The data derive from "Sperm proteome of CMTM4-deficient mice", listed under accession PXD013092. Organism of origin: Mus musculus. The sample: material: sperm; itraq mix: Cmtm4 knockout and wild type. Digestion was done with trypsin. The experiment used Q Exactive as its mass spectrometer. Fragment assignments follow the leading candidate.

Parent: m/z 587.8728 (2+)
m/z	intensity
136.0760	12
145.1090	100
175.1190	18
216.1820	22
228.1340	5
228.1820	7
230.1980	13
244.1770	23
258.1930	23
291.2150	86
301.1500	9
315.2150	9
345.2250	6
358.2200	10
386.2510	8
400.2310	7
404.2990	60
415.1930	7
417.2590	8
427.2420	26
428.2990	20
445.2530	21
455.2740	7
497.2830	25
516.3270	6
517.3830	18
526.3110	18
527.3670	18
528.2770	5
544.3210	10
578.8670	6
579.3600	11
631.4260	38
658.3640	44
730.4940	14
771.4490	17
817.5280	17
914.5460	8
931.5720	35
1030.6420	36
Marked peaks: 291.22 y1 +K(itraq4) | 404.30 y2 +L | 517.38 y3 +I | 631.43 y4 +N | 730.49 y5 +V | 817.53 y6 +S | 931.57 y7 +N | 244.18 b1 +(itraq4)-V | 358.22 b2 +N | 445.25 b3 +S | 544.32 b4 +V | 658.36 b5 +N | 771.45 b6 +I | 914.55 y7-NH3 | 427.24 b3-H2O | 526.31 b4-H2O | 216.18 a1 | 417.26 a3 | 516.33 a4 | 578.87 precursor-H2O(2+) | 579.36 precursor-NH3(2+) | 228.13 internal NI | 301.15 internal NSV | 415.19 internal NSVN | 145.11 tag ion
Proposed peptide: (itraq4)-VNSVNILK(itraq4)
Estimated probability: 99%
Alternatives: none in contention
PTMs: an iTRAQ 4-plex tag on the N-terminus and an iTRAQ 4-plex tag on K8
Molecular formula: C47[13C]6H95N13[15N]2O14
Calculated mass: 1173.7325 Da
Precursor error: -1.2 ppm
Matched intensity: 74%
Protein: T-complex protein 1 subunit alpha (Tcp1, P11983)
Precursor neutral mass: 1173.731 Da